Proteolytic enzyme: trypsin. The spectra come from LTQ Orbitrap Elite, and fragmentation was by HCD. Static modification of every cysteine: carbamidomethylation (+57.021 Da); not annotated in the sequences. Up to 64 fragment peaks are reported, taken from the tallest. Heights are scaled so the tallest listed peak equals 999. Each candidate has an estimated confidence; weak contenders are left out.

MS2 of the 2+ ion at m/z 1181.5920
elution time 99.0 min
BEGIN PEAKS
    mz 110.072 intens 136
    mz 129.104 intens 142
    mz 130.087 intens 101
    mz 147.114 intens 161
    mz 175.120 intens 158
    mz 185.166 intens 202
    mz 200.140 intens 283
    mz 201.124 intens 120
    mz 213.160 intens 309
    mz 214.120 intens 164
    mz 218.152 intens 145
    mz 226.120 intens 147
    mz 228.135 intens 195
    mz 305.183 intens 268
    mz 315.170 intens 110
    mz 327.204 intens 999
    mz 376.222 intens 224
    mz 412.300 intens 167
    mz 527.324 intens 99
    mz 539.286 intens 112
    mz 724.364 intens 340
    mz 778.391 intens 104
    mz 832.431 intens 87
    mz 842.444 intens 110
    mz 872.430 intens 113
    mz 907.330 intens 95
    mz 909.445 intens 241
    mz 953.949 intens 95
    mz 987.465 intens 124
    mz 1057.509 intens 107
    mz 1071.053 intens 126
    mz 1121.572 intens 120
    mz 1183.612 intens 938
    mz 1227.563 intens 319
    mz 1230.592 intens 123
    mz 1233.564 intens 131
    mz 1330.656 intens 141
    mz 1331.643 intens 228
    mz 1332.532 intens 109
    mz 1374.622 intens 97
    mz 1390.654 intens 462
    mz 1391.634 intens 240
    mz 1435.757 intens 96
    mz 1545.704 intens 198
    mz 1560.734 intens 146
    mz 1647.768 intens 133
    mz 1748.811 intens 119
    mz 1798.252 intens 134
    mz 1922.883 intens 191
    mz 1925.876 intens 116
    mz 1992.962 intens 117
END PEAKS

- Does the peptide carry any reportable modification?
  Nope.

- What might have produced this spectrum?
  IVNISSTSGIYGNFGQANYASAK (almost certain, 99%)

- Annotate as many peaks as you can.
  y(1)-H2O = 129.104, y(1)-NH3 = 130.087, y(1) = 147.114, a(2) = 185.166, y(2)-H2O = 200.140, y(2)-NH3 = 201.124, b(2) = 213.160, internal VN = 214.120, y(2) = 218.152, internal NI = 228.135, y(3) = 305.183, internal NIS = 315.170, b(3) = 327.204, y(4) = 376.222, b(5) = 527.324, y(5) = 539.286, y(7) = 724.364, y(9) = 909.445, y(12) = 1227.563, y(13) = 1390.654, y(15) = 1560.734, y(16) = 1647.768, y(17) = 1748.811, y(19) = 1922.883